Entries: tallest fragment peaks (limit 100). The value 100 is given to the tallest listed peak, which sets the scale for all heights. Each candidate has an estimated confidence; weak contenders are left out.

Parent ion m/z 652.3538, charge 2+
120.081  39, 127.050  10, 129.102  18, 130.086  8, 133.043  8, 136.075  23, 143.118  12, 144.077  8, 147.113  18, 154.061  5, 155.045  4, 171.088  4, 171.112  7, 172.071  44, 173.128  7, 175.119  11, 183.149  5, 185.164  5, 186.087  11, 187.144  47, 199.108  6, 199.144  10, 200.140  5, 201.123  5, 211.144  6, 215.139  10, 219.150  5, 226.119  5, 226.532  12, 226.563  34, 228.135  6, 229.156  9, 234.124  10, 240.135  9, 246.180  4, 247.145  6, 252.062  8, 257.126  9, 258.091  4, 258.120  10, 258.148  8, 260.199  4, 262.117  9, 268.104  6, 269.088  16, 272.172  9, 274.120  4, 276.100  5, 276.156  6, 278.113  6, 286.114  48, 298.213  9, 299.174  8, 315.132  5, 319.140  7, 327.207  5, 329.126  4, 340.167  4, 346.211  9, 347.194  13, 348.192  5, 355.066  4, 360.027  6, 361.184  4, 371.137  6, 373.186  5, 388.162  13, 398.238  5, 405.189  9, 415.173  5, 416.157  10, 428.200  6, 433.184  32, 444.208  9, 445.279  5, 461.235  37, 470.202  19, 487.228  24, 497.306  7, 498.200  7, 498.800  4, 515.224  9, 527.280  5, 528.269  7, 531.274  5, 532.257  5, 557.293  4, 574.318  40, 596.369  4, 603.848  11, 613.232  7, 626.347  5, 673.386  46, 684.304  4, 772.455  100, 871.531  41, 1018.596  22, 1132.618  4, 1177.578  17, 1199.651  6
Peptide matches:
  NGNFVVVINAEK	firm
Molecular formula: C58H94N16O18 | Precursor error: -0.1 ppm | Bond coverage: 10 of 11 | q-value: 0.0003 | Source protein: Large ribosomal subunit protein uL13 (rplM, A0ABX5QTZ7) | Position in protein: 54-65 | Taxon: Fervidobacterium changbaicum | Observed mass: 1302.693 Da | Stretches of unproven order: N1-G2
Fragment matches: 772.455 = y7, 286.114 = b3, 673.386 = y6, 172.071 = b2, 871.531 = y8, 574.318 = y5, 120.081 = imm(F), 461.235 = y4, 433.184 = b4, 1018.596 = y9, 129.102 = y1-H2O, 147.113 = y1, 269.088 = b3-NH3, 347.194 = y3, 186.087 = NA internal, 258.120 = a3, 234.124 = NF-CO internal, 416.157 = b4-NH3, 199.144 = VV internal, 405.189 = a4, 298.213 = VVV internal, 444.208 = y4-NH3, 515.224 = b5-NH3, 262.117 = NF internal, 346.211 = FVV internal, 144.077 = a2, 258.148 = y2-H2O, 130.086 = y1-NH3, 299.174 = INA internal, 319.140 = GNF internal, 268.104 = b3-H2O, 247.145 = FV internal, 276.156 = y2, 228.135 = IN internal, 415.173 = b4-H2O, 200.140 = IN-CO internal, 398.238 = VINA internal, 315.132 = NAE internal, 532.257 = b5, 219.150 = FV-CO internal, 154.061 = b2-H2O, 445.279 = FVVV internal, 557.293 = y5-NH3, 361.184 = NFV internal, 155.045 = b2-NH3

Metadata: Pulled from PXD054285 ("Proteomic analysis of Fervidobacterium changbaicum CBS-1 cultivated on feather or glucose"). Sample: Fervidobacterium changbaicum. Recorded for this sample: strain: CBS-1; genome: CP026721. Proteins were digested with trypsin. Tandem mass spectra were obtained on Orbitrap Exploris 480.